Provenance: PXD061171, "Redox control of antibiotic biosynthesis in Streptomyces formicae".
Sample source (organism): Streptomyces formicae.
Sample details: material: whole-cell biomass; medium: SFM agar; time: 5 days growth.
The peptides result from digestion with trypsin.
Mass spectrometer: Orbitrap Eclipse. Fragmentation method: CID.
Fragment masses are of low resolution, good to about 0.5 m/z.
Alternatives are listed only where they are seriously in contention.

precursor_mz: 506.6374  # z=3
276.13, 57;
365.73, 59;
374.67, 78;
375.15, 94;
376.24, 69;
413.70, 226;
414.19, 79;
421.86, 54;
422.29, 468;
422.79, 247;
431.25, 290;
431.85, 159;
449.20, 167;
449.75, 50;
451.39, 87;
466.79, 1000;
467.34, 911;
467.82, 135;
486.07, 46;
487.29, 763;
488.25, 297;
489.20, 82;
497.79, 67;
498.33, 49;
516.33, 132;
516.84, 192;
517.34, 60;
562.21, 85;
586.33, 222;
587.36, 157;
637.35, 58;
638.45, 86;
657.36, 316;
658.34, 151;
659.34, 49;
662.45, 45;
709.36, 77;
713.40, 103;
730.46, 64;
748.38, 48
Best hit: (tmtpro)-SAVVSLAVPSGAR, probable
PTMs: a TMTpro tag on the N-terminus; Calculated mass: 1516.8898 Da; Cleavages seen: 5 of 12
Fragment annotation: 487.29 (y5) | 586.33 (y6) | 657.36 (y7) | 562.21 (b3) | 748.38 (b5) | 431.25 (b6(2+)) | 466.79 (b7(2+)) | 516.33 (b8(2+)) | 730.46 (b5-H2O) | 422.29 (b6-H2O(2+)) | 488.25 (y5+i) | 658.34 (y7+i)